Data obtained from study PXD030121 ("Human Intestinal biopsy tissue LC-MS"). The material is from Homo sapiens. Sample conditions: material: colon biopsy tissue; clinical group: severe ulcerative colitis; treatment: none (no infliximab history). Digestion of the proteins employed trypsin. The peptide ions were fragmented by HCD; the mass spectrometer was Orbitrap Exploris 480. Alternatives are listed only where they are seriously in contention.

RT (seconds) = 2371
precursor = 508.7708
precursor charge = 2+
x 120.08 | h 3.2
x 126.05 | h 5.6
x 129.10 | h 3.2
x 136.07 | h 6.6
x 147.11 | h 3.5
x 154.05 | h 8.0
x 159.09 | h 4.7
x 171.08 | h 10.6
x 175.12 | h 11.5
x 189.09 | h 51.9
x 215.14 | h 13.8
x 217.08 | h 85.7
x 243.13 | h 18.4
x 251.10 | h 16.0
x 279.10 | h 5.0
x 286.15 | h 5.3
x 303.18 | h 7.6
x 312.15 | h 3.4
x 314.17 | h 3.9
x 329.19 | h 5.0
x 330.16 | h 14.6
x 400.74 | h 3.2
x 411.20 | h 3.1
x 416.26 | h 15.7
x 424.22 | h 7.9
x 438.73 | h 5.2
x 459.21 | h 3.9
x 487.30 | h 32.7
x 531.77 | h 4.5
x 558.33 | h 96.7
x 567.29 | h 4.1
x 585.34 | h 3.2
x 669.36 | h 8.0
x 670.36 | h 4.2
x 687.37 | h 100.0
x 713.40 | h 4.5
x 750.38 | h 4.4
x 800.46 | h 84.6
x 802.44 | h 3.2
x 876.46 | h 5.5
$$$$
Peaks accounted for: {"y6": 687.37, "y5": 558.33, "b2": 217.08, "y7": 800.46, "a2": 189.09, "y4": 487.30, "int EL": 243.13, "y3": 416.26, "b3": 330.16, "int EL-CO": 215.14, "y1": 175.12, "y6-H2O": 669.36, "y2": 303.18, "y2-NH3": 286.15, "int LEA": 314.17, "b4": 459.21, "b3-H2O": 312.15, "y7++": 400.74}
Call: SELEAALQR
Posterior probability: 99%
Alternatives: nothing close
Protein: Keratin, type II cytoskeletal 8 (KRT8, P05787)
Residues: 354-362
Observed mass: 1015.527 Da
Order not fixed by the main ion series: S1-E2